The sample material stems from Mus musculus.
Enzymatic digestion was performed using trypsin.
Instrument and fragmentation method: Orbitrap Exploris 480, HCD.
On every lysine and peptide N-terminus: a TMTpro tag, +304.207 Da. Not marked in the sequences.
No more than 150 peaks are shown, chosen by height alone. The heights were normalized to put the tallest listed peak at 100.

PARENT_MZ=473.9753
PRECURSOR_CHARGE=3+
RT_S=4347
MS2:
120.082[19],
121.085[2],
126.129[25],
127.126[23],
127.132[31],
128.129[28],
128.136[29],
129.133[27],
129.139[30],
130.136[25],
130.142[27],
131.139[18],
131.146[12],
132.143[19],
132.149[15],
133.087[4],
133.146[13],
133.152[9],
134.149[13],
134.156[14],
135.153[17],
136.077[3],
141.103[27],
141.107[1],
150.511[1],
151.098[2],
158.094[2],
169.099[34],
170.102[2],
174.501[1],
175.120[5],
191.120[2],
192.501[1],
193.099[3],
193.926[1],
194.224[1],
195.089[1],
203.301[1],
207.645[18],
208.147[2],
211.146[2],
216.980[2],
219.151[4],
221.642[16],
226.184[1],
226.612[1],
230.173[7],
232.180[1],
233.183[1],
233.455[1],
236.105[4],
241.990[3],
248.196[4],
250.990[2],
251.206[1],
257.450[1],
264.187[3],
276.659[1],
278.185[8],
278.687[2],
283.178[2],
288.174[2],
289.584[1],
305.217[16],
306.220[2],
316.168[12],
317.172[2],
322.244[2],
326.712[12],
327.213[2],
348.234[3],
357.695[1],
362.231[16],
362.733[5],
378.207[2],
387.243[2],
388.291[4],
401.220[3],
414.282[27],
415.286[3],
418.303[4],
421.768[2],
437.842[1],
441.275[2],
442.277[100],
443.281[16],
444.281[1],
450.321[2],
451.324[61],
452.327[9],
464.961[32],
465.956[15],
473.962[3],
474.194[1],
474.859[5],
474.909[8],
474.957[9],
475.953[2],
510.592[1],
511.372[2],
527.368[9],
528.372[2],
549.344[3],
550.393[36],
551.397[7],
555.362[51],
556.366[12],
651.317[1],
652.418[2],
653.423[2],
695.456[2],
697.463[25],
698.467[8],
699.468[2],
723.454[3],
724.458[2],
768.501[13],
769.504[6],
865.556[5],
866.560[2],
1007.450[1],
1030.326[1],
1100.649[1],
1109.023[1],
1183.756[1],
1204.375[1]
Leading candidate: HLPAFVK - 0.99
Mods: only the fixed ones
Elemental formula: C56[13C]14H112N12[15N]4O14
Precursor error: +10.2 ppm
Explained intensity: 82%
Cleavages seen: 6 of 6
Organism: Mus musculus
Precursor neutral mass: 1418.904 Da
Residues the ladder does not order: none
Annotation:
* 451.324 = y1+ +K
* 550.393 = y2+ +V
* 697.463 = y3+ +F
* 768.501 = y4+ +A
* 865.556 = y5+ +P
* 442.277 = b1+ +H
* 221.642 = b1++
* 555.362 = b2+ +L
* 278.185 = b2++
* 652.418 = b3+ +P
* 326.712 = b3++
* 723.454 = b4+ +A
* 362.231 = b4++
* 414.282 = a1+
* 527.368 = a2+
* 695.456 = a4+
* 141.103 = internal-PA-CO
* 169.099 = internal-PA
* 211.146 = internal-LP
* 316.168 = internal-PAF
* 120.082 = Imm-F
* 305.217 = tag ion
* 126.129 = reporter ion
* 127.126 = reporter ion
* 127.132 = reporter ion
* 128.129 = reporter ion
* 128.136 = reporter ion
* 129.133 = reporter ion
* 129.139 = reporter ion
* 130.136 = reporter ion
* 130.142 = reporter ion
* 131.139 = reporter ion
* 131.146 = reporter ion
* 132.143 = reporter ion
* 132.149 = reporter ion
* 133.146 = reporter ion
* 133.152 = reporter ion
* 134.149 = reporter ion
* 134.156 = reporter ion
* 135.153 = reporter ion
* 121.085 = Imm-F isotope
* 170.102 = internal-PA isotope
* 278.687 = b2++ isotope
* 306.220 = tag ion isotope
* 317.172 = internal-PAF isotope
* 327.213 = b3++ isotope
* 362.733 = b4++ isotope
* 415.286 = a1+ isotope
* 443.281 = b1+ isotope
* 444.281 = b1+ 2nd isotope
* 452.327 = y1+ isotope
* 528.372 = a2+ isotope
* 551.397 = y2+ isotope
* 556.366 = b2+ isotope
* 698.467 = y3+ isotope
* 699.468 = y3+ 2nd isotope
* 724.458 = b4+ isotope
* 769.504 = y4+ isotope
* 866.560 = y5+ isotope